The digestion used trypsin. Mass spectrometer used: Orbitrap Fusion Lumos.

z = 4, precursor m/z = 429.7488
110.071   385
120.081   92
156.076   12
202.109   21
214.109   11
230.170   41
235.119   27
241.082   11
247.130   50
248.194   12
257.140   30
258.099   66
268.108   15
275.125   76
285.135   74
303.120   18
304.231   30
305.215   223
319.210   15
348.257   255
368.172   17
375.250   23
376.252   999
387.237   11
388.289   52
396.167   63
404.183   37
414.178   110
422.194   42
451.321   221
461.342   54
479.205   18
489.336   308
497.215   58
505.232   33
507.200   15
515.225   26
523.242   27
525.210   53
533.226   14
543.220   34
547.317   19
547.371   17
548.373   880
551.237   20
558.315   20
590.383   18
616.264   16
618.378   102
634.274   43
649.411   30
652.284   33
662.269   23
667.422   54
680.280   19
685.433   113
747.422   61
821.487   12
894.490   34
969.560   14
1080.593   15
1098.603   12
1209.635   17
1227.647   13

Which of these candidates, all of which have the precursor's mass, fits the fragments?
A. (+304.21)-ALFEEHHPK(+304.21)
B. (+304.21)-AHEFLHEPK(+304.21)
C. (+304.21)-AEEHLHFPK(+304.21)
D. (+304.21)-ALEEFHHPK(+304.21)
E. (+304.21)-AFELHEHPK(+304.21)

Select D ((+304.21)-ALEEFHHPK(+304.21)).

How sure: confident, 99%
Interpreted peaks:
imm H 110.071
imm F 120.081
internal HP 235.119
internal HH-CO 247.130
internal FH-CO 257.140
internal HH 275.125
internal FH 285.135
tag ion 305.215
a1 348.257
b1 376.252
internal EFH-H2O 396.167
internal EFH 414.178
internal FHH 422.194
y1 451.321
a2 461.342
b2 489.336
internal EEFH 543.220
y2 548.373
internal EFHH 551.237
a3 590.383
b3 618.378
y3-H2O 667.422
y3 685.433
b4 747.422
b5 894.490
y5 969.560
y6-H2O 1080.593
y6 1098.603
y7-H2O 1209.635
y7 1227.647